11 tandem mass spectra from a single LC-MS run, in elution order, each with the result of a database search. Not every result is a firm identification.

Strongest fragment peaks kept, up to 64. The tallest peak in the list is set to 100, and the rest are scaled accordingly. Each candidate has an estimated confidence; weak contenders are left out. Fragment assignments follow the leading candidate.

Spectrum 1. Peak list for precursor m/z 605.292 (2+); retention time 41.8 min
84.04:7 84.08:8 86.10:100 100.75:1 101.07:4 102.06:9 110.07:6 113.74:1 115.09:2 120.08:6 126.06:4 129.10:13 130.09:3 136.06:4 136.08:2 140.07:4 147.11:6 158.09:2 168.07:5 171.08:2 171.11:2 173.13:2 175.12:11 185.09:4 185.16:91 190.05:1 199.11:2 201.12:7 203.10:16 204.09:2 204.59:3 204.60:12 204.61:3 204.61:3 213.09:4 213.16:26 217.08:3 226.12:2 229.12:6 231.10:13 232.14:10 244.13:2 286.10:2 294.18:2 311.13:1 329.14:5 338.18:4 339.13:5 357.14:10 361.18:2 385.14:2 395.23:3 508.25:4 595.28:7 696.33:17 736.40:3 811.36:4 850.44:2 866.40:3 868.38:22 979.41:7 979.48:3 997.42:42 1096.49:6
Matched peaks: 84.04 = E-H2O immonium, 86.10 = L/I immonium, 102.06 = E immonium, 120.08 = F immonium, 158.09 = y1-NH3, 175.12 = y1, 185.16 = a2, 201.12 = internal VE-CO, 213.16 = b2, 217.08 = internal DT, 229.12 = internal VE, 232.14 = y2, 361.18 = y3, 508.25 = y4, 595.28 = y5, 696.33 = y6, 811.36 = y7, 868.38 = y8, 979.41 = y9-H2O, 997.42 = y9, 1096.49 = y10
Candidate: IVEGDTSFEGR
Match probability: 99%
Cleavages seen: 10 of 10
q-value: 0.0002
Residues the ladder does not order: none

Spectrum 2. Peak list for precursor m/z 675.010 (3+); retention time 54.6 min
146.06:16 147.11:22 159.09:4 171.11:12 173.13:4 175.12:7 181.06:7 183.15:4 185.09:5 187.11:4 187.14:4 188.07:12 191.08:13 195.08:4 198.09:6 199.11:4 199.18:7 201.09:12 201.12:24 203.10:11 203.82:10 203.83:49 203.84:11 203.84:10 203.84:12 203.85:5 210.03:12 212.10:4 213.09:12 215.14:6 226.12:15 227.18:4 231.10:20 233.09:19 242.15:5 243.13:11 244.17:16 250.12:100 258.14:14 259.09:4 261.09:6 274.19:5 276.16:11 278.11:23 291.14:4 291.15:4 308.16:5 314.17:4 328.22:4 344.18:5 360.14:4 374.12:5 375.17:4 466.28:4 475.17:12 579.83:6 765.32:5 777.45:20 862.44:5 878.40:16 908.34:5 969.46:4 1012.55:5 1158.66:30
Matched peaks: 147.11 = y1, 250.12 = a2, 258.14 = y2-H2O, 261.09 = b2-NH3, 276.16 = y2, 278.11 = b2, 360.14 = internal TEE, 374.12 = internal EED, 475.17 = internal TEED, 579.83 = y10(2+), 777.45 = y7, 1158.66 = y10
Candidate: NYTEEDLPQRPPPPLEK
Match probability: 90%
Cleavages seen: 5 of 16
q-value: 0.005
Residues the ladder does not order: N1-Y2, T3-L7, P8-R10, P11-L15

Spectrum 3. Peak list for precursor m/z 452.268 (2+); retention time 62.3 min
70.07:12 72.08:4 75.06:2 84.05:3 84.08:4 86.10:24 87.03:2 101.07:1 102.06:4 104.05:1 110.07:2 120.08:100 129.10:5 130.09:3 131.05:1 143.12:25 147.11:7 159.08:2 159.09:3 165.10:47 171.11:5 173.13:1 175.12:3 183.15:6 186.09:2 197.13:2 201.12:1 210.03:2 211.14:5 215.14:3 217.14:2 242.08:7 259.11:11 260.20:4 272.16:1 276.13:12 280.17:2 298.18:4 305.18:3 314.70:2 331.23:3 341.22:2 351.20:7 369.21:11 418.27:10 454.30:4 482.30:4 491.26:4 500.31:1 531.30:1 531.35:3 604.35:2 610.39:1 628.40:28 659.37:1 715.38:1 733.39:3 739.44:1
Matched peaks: 70.07 = P immonium, 84.05 = Q-NH3 immonium, 84.08 = K-NH3 immonium, 86.10 = L/I immonium, 101.07 = a1, 120.08 = F immonium, 129.10 = y1-H2O, 130.09 = y1-NH3, 147.11 = y1, 159.08 = internal SA, 183.15 = internal PI-CO, 201.12 = y4-NH3(2+), 211.14 = internal PI, 259.11 = b2-NH3, 260.20 = y2, 272.16 = internal ISA, 276.13 = b2, 280.17 = internal PIS-H2O, 298.18 = internal PIS, 314.70 = y6(2+), 331.23 = y3, 369.21 = internal PISA, 418.27 = y4, 482.30 = internal PISAL, 531.35 = y5, 610.39 = y6-H2O, 628.40 = y6
Candidate: QFPISALK
Match probability: 98%
Cleavages seen: 6 of 7
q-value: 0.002
Residues the ladder does not order: Q1-F2

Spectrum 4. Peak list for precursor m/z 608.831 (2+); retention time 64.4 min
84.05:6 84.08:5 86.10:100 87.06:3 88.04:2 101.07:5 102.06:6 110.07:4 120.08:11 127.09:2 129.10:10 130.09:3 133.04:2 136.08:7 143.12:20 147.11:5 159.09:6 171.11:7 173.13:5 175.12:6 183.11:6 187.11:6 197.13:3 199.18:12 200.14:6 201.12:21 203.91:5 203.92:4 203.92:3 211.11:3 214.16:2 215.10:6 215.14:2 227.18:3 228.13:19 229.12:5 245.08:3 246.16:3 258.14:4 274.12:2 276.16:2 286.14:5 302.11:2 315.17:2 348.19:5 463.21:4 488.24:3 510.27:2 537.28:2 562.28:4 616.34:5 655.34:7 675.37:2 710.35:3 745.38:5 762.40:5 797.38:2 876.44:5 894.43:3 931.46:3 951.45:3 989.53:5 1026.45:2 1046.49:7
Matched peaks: 84.08 = K-NH3 immonium, 86.10 = L/I immonium, 87.06 = N immonium, 88.04 = D immonium, 129.10 = y1-H2O, 130.09 = y1-NH3, 147.11 = y1, 173.13 = internal SL-CO, 183.11 = internal SL-H2O, 187.11 = internal VD-CO, 200.14 = a2, 201.12 = internal SL, 211.11 = b2-NH3, 215.10 = internal VD, 228.13 = b2, 315.17 = internal LNS, 348.19 = y3, 463.21 = y4, 562.28 = y5, 675.37 = y6, 762.40 = y7, 876.44 = y8, 989.53 = y9
Candidate: INLNSLVDSNK
Match probability: 99%
Cleavages seen: 8 of 10
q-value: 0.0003
Residues the ladder does not order: I1-N2, S9-N10

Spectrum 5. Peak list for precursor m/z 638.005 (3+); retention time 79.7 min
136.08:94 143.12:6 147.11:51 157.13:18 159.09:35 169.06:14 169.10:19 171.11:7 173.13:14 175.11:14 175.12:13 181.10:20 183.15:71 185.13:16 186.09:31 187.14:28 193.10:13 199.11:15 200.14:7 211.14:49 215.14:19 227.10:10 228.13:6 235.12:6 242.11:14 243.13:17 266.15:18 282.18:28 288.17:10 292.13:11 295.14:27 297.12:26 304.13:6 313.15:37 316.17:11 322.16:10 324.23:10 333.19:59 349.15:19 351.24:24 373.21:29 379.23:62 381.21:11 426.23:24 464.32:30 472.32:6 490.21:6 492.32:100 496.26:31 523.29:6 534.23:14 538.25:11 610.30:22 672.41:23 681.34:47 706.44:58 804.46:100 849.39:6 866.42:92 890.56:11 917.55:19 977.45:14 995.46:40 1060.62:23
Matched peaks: 136.08 = Y immonium, 147.11 = y1, 159.09 = W immonium, 169.10 = internal PA, 171.11 = internal PT-CO, 181.10 = internal PT-H2O, 183.15 = a2, 186.09 = internal GQ, 199.11 = internal PT, 200.14 = internal NL-CO, 211.14 = b2, 215.14 = internal LE-CO, 228.13 = internal NL, 243.13 = internal LE, 266.15 = internal PAP, 282.18 = b3, 295.14 = internal PTN-H2O, 313.15 = internal PTN, 316.17 = y2-NH3, 333.19 = y2, 349.15 = internal ANY, 351.24 = a4, 379.23 = b4, 426.23 = internal IPTN, 464.32 = a5, 492.32 = b5, 496.26 = y3, 523.29 = internal PIPTN, 610.30 = y4, 672.41 = b7-H2O, 681.34 = y5, 804.46 = b8, 849.39 = y7-NH3, 866.42 = y7, 917.55 = b9, 977.45 = y8-H2O, 995.46 = y8
Candidate: LPAPIPTNLEGQANYWK
Match probability: 99%
Cleavages seen: 12 of 16
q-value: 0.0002
Residues the ladder does not order: L1-P2, P6-N8, G11-Q12

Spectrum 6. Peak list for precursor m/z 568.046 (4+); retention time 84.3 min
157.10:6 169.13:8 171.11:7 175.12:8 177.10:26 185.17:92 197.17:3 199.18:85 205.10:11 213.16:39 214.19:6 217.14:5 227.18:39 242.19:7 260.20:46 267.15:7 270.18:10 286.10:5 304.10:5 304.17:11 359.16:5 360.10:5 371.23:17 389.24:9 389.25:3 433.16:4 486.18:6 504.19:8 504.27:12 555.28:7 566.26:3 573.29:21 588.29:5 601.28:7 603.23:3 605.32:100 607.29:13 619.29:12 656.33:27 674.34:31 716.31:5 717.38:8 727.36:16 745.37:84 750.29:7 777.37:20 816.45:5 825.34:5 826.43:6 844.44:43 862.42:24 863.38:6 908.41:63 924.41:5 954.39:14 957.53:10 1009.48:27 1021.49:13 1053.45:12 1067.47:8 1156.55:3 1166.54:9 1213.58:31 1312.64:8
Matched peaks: 157.10 = internal VG, 171.11 = internal AV, 177.10 = internal GF-CO, 185.17 = internal VI-CO, 205.10 = internal GF, 213.16 = internal VI, 214.19 = a2, 242.19 = b2, 260.20 = y2, 270.18 = internal IVG, 304.17 = internal VGF, 359.16 = internal DKD, 360.10 = internal DDE, 371.23 = b3, 389.24 = y3, 433.16 = internal ESDT, 504.27 = y4, 555.28 = b5-H2O, 573.29 = b5, 601.28 = y5-H2O, 607.29 = y10(2+), 619.29 = y5, 656.33 = b6-H2O, 674.34 = b6, 717.38 = a7, 727.36 = b7-H2O, 745.37 = b7, 816.45 = a8, 826.43 = b8-H2O, 844.44 = b8, 862.42 = y7, 957.53 = b9, 1009.48 = y8, 1156.55 = y9, 1213.58 = y10, 1312.64 = y11
Candidate: KLESDTAVIVGFFDKDDEIK
Match probability: 99%
Cleavages seen: 15 of 19
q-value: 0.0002
Residues the ladder does not order: K1-L2, S4-D5, D14-K15, I19-K20

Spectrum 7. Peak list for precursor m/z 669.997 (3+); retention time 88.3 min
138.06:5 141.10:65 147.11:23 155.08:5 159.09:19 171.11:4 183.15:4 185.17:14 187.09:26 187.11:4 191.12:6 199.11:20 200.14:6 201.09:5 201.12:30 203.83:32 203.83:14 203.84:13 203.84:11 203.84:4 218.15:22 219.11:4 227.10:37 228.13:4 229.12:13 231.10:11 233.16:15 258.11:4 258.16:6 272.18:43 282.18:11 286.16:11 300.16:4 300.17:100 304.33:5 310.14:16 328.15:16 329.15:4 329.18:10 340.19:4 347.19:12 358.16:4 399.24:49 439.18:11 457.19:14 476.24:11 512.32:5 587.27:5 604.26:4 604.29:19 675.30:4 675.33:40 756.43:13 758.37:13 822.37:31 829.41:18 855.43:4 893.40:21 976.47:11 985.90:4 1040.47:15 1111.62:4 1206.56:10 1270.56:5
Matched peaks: 147.11 = y1, 159.09 = W immonium, 191.12 = internal FA-CO, 199.11 = internal PE-CO, 200.14 = y2-H2O, 201.09 = internal EA, 201.12 = y2-NH3, 218.15 = y2, 219.11 = internal FA, 227.10 = internal PE, 231.10 = internal ET, 258.11 = internal QE, 258.16 = internal WV-CO, 272.18 = a2, 286.16 = internal WV, 300.17 = b2, 310.14 = internal PET-H2O, 328.15 = internal PET, 329.15 = internal AQE, 329.18 = y3-H2O, 340.19 = internal LPE, 347.19 = y3, 399.24 = b3, 457.19 = internal PETE, 476.24 = y4, 512.32 = b4, 587.27 = y5-NH3, 604.26 = internal PETEF, 604.29 = y5, 675.30 = internal PETEFA, 675.33 = y6, 758.37 = y7-CH4SO, 822.37 = y7, 829.41 = y8-CH4SO, 893.40 = y8, 976.47 = y9-CH4SO, 1040.47 = y9, 1206.56 = y11-CH4SO, 1270.56 = y11
Candidate: LWVLPETEFAM[+15.9949]AQEEAK
Match probability: 99%
Cleavages seen: 13 of 16
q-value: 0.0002
Residues the ladder does not order: L1-W2, P5-E6, T7-E8

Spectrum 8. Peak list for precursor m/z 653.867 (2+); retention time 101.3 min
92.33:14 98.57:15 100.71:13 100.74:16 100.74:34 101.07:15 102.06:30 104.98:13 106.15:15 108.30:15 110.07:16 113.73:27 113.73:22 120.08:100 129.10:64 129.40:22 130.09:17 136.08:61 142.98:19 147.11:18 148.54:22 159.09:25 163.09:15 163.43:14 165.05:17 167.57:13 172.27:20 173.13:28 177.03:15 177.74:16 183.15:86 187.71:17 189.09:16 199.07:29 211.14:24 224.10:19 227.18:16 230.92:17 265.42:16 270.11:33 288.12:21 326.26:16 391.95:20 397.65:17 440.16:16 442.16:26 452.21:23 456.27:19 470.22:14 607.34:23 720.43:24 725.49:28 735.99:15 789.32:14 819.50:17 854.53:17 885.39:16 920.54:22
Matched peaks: 102.06 = a1, 120.08 = F immonium, 129.10 = y1-H2O, 130.09 = y1-NH3, 147.11 = y1, 189.09 = a2, 199.07 = b2-H2O, 270.11 = b3-H2O, 288.12 = b3, 470.22 = b5-H2O, 607.34 = y5, 720.43 = y6, 819.50 = y7, 920.54 = y8
Candidate: ESAVTVLFEALK
Match probability: 99%
Cleavages seen: 6 of 11
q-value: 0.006
Residues the ladder does not order: E1-A3, F8-L11

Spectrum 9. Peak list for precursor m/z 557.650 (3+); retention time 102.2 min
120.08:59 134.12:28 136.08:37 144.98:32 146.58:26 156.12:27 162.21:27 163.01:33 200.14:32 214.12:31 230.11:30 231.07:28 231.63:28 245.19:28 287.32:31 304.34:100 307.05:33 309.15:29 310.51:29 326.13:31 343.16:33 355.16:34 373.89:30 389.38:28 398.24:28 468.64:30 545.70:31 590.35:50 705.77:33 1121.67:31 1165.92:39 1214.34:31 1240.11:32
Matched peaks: 200.14 = y2-H2O, 214.12 = b2, 326.13 = b3-NH3, 343.16 = b3, 590.35 = y6
Candidate: VNEIVEVANIISTAAK
Match probability: 60%

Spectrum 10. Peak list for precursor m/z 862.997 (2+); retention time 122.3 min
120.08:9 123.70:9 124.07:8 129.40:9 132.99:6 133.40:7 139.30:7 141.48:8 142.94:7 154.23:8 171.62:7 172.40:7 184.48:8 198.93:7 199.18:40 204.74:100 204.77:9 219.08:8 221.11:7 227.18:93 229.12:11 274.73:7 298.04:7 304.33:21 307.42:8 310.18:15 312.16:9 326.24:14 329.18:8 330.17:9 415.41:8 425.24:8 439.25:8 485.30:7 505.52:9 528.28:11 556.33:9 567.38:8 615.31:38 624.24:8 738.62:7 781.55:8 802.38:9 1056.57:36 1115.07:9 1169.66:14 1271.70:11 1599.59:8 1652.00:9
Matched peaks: 120.08 = F immonium, 199.18 = a2, 227.18 = b2, 310.18 = y2, 312.16 = internal VET-H2O, 326.24 = b3, 329.18 = internal GSAL, 330.17 = internal VET, 528.28 = y4, 556.33 = b5, 1169.66 = y11
Candidate: LLVETVGSALITAFYK
Match probability: 90%
Cleavages seen: 5 of 15
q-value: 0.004
Residues the ladder does not order: E4-T5, V6-T12, A13-F14, Y15-K16

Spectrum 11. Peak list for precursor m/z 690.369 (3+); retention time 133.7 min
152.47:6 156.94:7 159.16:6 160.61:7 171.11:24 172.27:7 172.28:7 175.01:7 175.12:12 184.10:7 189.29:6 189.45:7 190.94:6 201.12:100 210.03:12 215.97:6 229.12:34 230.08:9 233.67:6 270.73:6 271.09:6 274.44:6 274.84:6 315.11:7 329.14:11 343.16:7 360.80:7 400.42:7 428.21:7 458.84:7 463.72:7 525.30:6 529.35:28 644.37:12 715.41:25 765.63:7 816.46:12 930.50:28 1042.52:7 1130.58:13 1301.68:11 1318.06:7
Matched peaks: 171.11 = internal VA, 175.12 = y1, 201.12 = a2, 229.12 = b2, 230.08 = internal DN, 329.14 = internal DNV, 343.16 = internal IDN, 428.21 = internal DNVV, 529.35 = y4, 644.37 = y5, 715.41 = y6, 816.46 = y7, 930.50 = y8, 1042.52 = y9-NH3, 1130.58 = y10
Candidate: DLIDNVVAVAENTADQLLR
Match probability: 90%
Cleavages seen: 8 of 18
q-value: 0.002
Residues the ladder does not order: D1-L2, I3-V9, A10-E11, Q16-L18

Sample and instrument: The digest was prepared with trypsin. Acquisition was done on Q Exactive.